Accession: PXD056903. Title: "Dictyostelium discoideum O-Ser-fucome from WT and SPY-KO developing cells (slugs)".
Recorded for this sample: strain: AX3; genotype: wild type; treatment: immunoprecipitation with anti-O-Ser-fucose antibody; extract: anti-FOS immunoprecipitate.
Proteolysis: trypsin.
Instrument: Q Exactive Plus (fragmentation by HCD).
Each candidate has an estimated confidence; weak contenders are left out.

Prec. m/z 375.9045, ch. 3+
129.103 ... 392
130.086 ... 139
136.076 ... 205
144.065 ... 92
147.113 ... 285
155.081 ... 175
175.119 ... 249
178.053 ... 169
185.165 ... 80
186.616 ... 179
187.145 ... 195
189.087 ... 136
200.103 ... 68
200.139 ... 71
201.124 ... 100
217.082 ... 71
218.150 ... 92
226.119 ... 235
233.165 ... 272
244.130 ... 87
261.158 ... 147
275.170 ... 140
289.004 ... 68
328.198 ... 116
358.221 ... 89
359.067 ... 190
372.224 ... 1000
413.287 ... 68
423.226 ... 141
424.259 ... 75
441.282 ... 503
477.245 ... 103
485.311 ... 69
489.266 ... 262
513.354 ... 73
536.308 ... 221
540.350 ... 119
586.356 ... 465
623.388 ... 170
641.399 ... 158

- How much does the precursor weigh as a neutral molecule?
  Taking the proton mass 1.00728 off the m/z and then multiplying by 3 gives 1124.692 Da.

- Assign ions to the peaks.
  y1 147.113; y2 218.150; y3 275.170; y4 372.224; y4^2+ 186.616; y5 485.311; y6 586.356; b2 200.139; b3 328.198; b4 441.282; b5 540.350; b6 641.399; y1-H2O 129.103; y1-NH3 130.086; y2-NH3 201.124; b4-NH3 424.259; b6-H2O 623.388; a4 413.287; int. PG 155.081; int. AQ 200.103; int. PGA 226.119

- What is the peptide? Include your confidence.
  KAQLVTLPGAK
ID confidence: secure, 99%

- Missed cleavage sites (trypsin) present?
  After K1; 1 in total.

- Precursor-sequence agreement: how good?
  We calculate m/z 375.9045, so the error is -0.1 ppm.